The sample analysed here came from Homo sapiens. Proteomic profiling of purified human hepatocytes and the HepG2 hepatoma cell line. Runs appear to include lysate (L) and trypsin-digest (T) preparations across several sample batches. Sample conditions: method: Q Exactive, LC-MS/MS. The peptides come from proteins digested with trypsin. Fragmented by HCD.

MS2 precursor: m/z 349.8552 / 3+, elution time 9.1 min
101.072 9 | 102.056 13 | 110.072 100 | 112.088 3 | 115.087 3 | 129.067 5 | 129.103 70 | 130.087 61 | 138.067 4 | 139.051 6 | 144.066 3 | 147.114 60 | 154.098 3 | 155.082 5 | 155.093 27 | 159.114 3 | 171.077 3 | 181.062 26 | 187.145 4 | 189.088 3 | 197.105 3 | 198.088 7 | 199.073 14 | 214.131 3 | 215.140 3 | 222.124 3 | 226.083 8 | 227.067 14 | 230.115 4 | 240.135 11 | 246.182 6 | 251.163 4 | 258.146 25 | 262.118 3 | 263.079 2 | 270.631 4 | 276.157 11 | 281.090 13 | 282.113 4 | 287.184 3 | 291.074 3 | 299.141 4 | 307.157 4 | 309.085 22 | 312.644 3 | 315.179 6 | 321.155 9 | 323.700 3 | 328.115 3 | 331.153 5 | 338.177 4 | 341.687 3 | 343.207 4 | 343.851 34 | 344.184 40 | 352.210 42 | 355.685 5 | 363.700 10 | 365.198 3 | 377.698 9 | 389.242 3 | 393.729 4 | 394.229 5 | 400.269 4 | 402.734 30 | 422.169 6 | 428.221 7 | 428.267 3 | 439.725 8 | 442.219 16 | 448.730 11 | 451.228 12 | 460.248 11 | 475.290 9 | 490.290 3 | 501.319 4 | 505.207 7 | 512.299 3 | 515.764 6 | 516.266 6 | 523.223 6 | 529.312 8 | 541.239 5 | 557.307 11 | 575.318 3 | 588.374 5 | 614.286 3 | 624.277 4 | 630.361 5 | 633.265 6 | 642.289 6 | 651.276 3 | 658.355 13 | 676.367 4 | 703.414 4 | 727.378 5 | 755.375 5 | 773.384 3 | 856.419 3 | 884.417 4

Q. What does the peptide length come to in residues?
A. A total of 9 residues.

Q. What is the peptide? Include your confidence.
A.
1. QDTGRTIEK (0.99)

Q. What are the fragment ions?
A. a1 at 101.072 | imm(E) at 102.056 | imm(R-NH3) at 112.088 | y1-H2O at 129.103 | y1-NH3 at 130.087 | y1 at 147.114 | b2-H2O at 226.083 | b2-NH3 at 227.067 | y2-H2O at 258.146 | b5-H2O++ at 270.631 | y2 at 276.157 | internal TGR at 315.179 | b6-H2O++ at 321.155 | y5++ at 323.700 | b3-NH3 at 328.115 | y6-H2O++ at 343.207 | parent-H2O+++ at 343.851 | internal TIE at 344.184 | y6++ at 352.210 | b7-H2O++ at 377.698 | y3 at 389.242 | y7-H2O++ at 393.729 | y7-H2O++ iso1 at 394.229 | y7++ at 402.734 | internal GRTI at 428.267 | b8-H2O++ at 442.219 | b8++ at 451.228 | y8++ at 460.248 | y4 at 490.290 | b5-NH3 at 541.239 | b6-NH3 at 642.289 | y6 at 703.414 | b7-NH3 at 755.375 | b8-NH3 at 884.417

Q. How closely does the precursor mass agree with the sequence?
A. The calculated value is m/z 349.8525, and the resulting error is +7.7 ppm.

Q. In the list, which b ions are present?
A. b8.

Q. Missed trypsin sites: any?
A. 1 missed: after R5.

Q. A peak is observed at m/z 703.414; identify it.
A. Assignment for m/z 703.414: y6, i.e. the last 6 residues (GRTIEK), charge 1+.